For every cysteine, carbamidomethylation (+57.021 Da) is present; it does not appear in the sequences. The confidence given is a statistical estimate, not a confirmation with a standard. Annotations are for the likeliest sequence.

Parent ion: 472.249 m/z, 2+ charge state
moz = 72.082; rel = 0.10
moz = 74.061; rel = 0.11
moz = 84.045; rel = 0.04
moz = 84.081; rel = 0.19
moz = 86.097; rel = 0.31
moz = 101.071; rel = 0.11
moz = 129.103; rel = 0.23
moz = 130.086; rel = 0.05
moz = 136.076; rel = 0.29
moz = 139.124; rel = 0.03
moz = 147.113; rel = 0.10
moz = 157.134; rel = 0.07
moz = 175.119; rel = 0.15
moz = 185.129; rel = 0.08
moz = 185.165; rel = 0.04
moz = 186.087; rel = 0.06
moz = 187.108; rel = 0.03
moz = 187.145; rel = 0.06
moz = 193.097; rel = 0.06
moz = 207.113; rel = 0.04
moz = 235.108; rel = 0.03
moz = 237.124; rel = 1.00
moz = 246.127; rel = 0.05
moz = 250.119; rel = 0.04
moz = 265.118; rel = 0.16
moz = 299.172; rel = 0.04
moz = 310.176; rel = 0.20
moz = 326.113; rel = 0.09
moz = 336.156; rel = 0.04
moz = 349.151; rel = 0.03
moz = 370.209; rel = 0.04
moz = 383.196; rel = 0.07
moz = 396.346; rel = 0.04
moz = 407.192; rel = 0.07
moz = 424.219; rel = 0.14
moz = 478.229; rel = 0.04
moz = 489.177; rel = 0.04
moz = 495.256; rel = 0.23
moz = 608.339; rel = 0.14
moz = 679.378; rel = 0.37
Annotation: y1 = 147.113; y2 = 310.176; y3 = 424.219; y4 = 495.256; y5 = 608.339; y6 = 679.378; b2 = 265.118; b3 = 336.156; y1-18 = 129.103; y1-17 = 130.086; y3-17 = 407.192; y4-17 = 478.229; a1 = 74.061; a2 = 237.124; int. AI-28 = 157.134; int. AI = 185.129; int. AN = 186.087; int. YA-28 = 207.113; int. YA = 235.108; int. IAN = 299.172; int. ANY = 349.151; int. AIAN = 370.209; imm K-17 = 84.081; imm L/I = 86.097; imm Y = 136.076
Likeliest peptide: TYAIANYK
Match probability: 0.99
Could also be: nothing close
Formula: C44H66N10O13
Monoisotopic mass: 942.4811 Da
Explained intensity: 81%
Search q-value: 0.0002
Order not fixed by the main ion series: T1-Y2

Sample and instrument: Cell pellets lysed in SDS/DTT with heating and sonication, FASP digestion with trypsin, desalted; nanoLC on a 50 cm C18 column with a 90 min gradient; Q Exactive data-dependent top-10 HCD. Conditions of this sample: organism: Treponema phagedenis; material: cell pellet. Proteins were subjected to digestion with trypsin. Recorded on Q Exactive.